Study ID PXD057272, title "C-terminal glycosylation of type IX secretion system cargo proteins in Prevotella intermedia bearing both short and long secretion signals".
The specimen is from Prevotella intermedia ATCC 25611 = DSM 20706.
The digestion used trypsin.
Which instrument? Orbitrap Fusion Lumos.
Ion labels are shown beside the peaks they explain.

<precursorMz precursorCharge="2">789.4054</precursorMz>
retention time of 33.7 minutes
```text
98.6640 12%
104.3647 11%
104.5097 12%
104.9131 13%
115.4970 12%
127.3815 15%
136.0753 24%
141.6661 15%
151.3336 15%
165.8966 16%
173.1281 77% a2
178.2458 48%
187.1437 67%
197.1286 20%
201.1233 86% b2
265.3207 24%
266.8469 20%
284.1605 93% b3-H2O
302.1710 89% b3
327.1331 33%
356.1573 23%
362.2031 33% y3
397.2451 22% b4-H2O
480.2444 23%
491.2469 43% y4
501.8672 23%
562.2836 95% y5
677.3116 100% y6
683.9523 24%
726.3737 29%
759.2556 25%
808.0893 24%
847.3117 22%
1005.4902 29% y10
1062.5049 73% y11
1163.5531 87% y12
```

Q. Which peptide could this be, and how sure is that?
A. SLTITGGGTLN(deam)AESQK [99%]

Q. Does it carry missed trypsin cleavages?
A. No missed cleavages.

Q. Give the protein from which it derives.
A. Peptidase (PIOMA14_II_0413, A0A0S3UN39), residues 113 to 128; number of other genes with the same peptide: 12.